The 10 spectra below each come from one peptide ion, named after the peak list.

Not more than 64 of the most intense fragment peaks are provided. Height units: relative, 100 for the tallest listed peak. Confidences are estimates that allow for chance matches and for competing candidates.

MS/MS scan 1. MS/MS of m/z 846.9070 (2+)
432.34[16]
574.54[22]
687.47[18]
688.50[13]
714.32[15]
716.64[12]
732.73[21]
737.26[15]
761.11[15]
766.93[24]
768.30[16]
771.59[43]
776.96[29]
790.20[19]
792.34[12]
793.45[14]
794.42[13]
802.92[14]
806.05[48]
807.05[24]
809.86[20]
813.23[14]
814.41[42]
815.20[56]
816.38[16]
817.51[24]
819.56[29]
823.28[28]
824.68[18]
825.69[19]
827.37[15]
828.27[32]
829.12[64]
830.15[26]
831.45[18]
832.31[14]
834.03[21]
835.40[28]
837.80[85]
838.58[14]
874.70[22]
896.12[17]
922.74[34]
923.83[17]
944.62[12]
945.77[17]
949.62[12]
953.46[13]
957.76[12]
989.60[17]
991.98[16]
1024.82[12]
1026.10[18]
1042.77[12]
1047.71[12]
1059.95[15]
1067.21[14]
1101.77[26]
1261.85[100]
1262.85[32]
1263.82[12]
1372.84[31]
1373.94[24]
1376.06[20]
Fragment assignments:
ion	m/z
y8	922.74
y11 +PEI	1261.85
b4	432.34
b7 +PEI	771.59
b9 +AM(+15.99)	989.60
y6-NH3	687.47
b8-H2O	824.68
b10-H2O	1042.77
p-H2O²⁺	837.80
y8 M+1	923.83
y11 M+1	1262.85
First choice: M(+15.99)VANPEIAM(+15.99)AFQNPK
Match confidence: strong, 85%
Competing matches: something else - very weak, 15%

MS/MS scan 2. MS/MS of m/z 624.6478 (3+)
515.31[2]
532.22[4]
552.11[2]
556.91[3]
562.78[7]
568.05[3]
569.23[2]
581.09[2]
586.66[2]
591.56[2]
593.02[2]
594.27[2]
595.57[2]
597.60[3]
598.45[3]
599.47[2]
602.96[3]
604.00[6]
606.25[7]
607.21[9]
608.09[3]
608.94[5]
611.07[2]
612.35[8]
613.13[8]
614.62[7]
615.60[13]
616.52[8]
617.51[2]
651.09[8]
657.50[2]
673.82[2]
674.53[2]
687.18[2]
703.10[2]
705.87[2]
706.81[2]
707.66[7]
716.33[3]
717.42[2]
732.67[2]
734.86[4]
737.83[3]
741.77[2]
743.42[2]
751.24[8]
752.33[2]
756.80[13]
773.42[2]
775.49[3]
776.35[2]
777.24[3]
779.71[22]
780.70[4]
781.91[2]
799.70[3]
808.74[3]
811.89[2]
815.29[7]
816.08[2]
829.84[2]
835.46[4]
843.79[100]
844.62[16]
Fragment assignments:
ion	m/z
y10²⁺	607.21
y13²⁺ +SIS	751.24
y14²⁺ +G	779.71
y16²⁺ +GA	843.79
First choice: SVGAGSISDGQLEVM(+15.99)LHR
Match confidence: strong, 90%

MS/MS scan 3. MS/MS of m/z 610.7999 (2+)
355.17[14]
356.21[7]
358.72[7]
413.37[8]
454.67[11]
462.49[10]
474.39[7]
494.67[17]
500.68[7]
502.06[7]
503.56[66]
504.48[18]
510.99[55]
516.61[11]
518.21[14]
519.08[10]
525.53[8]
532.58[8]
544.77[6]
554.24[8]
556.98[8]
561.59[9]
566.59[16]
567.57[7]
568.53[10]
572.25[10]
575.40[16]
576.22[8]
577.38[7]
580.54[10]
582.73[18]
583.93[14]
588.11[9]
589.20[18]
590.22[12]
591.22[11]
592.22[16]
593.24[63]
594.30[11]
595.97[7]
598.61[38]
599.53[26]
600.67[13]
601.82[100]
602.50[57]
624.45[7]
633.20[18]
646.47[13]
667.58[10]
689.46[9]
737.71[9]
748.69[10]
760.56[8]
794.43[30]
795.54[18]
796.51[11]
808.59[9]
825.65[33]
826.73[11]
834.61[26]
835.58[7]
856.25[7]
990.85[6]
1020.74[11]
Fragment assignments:
ion	m/z
y8	834.61
y9²⁺ +W	510.99
y10²⁺ +E	575.40
b4	474.39
b6 +SQ	689.46
b8-H2O	856.25
p-H2O²⁺	601.82
y8 M+1	835.58
First choice: AEWSSQANSLK
Match confidence: strong, 95%

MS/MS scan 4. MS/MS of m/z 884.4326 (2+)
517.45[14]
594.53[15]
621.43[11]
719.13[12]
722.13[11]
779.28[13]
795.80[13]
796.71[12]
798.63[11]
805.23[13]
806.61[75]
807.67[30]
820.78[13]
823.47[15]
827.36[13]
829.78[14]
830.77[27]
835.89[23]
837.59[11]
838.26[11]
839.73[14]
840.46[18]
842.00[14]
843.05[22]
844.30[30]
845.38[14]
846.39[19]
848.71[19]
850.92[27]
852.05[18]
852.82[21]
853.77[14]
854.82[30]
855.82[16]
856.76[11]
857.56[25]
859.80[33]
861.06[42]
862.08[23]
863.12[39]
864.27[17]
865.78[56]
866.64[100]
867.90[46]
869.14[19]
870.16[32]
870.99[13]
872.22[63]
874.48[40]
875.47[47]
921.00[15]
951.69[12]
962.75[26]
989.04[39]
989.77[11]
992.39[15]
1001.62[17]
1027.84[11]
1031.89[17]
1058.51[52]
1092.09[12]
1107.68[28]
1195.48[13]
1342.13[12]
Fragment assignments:
ion	m/z
y4	594.53
y6 +PD	806.61
y9 +GED	1107.68
b9	962.75
p-H2O²⁺	875.47
y6 M+1	807.67
First choice: AYIEALGEDPDQYRK
Match confidence: strong, 90%

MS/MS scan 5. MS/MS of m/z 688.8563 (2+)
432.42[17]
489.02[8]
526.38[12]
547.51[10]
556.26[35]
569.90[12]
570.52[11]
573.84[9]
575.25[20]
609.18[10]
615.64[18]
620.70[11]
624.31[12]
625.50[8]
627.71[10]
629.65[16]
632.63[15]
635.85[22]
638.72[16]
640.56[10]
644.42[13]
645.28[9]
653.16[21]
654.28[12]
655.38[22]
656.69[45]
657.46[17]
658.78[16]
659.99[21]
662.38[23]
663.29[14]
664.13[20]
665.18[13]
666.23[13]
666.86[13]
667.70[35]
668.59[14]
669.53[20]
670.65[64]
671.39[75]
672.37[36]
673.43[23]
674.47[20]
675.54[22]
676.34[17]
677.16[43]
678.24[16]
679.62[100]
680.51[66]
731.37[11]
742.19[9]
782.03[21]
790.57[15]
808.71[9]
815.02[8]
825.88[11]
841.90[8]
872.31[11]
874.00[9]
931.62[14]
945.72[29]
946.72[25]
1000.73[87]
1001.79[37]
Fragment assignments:
ion	m/z
y4	432.42
y5 +D	547.51
y6 +D	662.38
y7 +K	790.57
y9 +PI	1000.73
b8	945.72
b5-NH3	570.52
p-H2O²⁺	679.62
y9 M+1	1001.79
First choice: FTQPIKDDIGDK
Match confidence: very strong, 98%

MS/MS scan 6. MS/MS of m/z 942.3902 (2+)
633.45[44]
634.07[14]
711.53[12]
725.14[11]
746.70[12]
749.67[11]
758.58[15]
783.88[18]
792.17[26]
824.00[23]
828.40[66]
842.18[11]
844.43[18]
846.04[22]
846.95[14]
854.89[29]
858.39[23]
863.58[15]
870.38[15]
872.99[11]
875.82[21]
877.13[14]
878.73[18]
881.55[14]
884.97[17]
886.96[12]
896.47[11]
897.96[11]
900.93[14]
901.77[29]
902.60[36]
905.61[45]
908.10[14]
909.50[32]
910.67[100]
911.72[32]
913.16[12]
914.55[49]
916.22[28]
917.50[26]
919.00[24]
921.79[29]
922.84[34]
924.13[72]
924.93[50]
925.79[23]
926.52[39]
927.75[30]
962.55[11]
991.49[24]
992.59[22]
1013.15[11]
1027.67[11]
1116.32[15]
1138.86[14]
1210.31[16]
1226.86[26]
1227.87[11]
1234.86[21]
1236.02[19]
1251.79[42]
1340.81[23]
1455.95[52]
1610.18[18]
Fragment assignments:
ion	m/z
y5	633.45
y6 +I	746.70
y7 +E	875.82
y10 +GM(+15.99)M(+15.99)	1226.86
y11 +N	1340.81
y12 +D	1455.95
y15²⁺ +AAQ	863.58
b11	1138.86
b12 +I	1251.79
b10-H2O	991.49
y10 M+1	1227.87
First choice: SAAAQDNGM(+15.99)M(+15.99)EIDNQEK
Match confidence: very strong, 99%

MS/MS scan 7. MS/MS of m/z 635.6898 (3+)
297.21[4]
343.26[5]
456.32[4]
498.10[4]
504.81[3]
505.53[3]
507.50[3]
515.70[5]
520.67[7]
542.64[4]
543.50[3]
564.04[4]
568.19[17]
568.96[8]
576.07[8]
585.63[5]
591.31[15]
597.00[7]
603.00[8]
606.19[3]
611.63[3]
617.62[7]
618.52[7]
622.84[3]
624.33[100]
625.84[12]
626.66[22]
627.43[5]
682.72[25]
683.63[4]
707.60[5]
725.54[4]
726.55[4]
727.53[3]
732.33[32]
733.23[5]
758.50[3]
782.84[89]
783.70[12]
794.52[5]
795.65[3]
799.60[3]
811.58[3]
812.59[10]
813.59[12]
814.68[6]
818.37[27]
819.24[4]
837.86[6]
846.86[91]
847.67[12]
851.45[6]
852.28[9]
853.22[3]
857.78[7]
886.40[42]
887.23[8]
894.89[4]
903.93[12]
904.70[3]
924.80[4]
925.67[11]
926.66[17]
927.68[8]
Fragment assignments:
ion	m/z
y11²⁺	576.07
y12²⁺ +V	625.84
y13²⁺ +N	682.72
y14²⁺ +V	732.33
y15²⁺ +T	782.84
y16²⁺ +A	818.37
y17²⁺ +G	846.86
y18²⁺ +N	903.93
b9	812.59
y3-H2O	343.26
First choice: VNGATVNVGVHPSNVVITK
Match confidence: very strong, 99%

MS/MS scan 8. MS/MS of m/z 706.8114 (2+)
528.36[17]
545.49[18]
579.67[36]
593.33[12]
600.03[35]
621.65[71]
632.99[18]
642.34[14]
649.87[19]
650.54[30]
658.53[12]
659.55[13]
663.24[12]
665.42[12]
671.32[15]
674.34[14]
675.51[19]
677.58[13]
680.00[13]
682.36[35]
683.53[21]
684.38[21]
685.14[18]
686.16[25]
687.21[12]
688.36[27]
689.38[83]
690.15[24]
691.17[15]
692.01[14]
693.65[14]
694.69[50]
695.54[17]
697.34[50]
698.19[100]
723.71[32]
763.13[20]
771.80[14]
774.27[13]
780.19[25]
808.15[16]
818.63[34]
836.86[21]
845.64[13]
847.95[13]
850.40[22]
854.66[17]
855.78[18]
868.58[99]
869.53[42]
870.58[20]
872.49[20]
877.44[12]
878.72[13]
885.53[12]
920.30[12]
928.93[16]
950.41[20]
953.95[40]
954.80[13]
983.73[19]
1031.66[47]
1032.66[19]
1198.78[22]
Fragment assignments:
ion	m/z
y6	682.36
y7 +W	868.58
y8 +Y	1031.66
y10²⁺ +PL	621.65
b5	545.49
b5-NH3	528.36
p-H2O²⁺	698.19
y7 M+1	869.53
y8 M+1	1032.66
First choice: NGPLYWMDSSDK
Match confidence: strong, 90%

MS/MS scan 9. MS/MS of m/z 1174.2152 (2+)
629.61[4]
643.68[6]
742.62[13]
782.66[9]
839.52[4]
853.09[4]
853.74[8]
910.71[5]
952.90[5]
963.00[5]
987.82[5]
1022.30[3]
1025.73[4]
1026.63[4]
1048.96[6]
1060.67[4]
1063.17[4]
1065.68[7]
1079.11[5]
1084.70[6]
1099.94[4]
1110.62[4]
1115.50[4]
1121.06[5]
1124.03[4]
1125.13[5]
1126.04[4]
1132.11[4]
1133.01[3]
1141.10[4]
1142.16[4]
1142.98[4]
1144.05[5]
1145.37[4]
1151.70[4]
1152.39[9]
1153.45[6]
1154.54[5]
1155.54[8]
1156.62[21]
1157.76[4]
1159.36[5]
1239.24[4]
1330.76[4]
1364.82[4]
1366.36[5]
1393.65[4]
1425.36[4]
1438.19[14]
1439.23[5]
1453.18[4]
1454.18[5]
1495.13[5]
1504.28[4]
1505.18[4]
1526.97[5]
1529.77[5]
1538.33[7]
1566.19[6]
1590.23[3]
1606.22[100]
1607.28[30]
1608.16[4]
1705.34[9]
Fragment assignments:
ion	m/z
y7	782.66
y8 +A	853.74
y9 +V	952.90
y10 +F	1099.94
y13 +PLQ	1438.19
y15 +PA	1606.22
y16 +V	1705.34
b6	643.68
b7 +V	742.62
b9 +PA	910.71
b11 +PL	1121.06
b14 +QFV	1495.13
b15 +A	1566.19
y13 M+1	1439.23
y15 M+1	1607.28
First choice: FILLGVVPAPLQFVAPNILLGR
Match confidence: strong, 90%

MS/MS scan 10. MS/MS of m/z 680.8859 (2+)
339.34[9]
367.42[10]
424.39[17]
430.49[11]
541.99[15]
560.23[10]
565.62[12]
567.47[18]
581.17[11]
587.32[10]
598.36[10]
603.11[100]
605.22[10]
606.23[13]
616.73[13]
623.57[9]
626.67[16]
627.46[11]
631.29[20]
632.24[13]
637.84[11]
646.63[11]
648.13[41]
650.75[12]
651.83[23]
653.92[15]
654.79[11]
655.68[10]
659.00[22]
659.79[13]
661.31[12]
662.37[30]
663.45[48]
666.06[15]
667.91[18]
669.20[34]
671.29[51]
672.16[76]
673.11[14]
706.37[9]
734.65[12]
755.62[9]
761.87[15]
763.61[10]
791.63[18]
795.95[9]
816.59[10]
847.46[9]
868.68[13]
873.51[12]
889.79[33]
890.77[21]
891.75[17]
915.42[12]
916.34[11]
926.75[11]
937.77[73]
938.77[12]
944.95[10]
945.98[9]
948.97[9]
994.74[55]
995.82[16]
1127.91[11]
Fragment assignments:
ion	m/z
y5	565.62
y8 +PFQ	937.77
y9 +G	994.74
y11²⁺ +PL	603.11
b4	367.42
b5 +G	424.39
b11	1127.91
a4	339.34
p-H2O²⁺	672.16
y8 M+1	938.77
y9 M+1	995.82
First choice: VGPLGPFQFAISK
Match confidence: very strong, 98%

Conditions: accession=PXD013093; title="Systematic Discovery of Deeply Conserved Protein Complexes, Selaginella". Organism: Selaginella moellendorffii. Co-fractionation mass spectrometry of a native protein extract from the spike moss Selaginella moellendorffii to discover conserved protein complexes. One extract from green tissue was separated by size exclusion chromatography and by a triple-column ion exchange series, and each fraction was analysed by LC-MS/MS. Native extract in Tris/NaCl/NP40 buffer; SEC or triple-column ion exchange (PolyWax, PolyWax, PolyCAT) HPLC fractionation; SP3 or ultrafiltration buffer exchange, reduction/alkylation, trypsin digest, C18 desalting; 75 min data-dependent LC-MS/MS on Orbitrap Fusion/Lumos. Digestion was done with trypsin. Instrument used: Orbitrap Fusion Lumos. The fragment scans are low resolution (about ±0.5 m/z).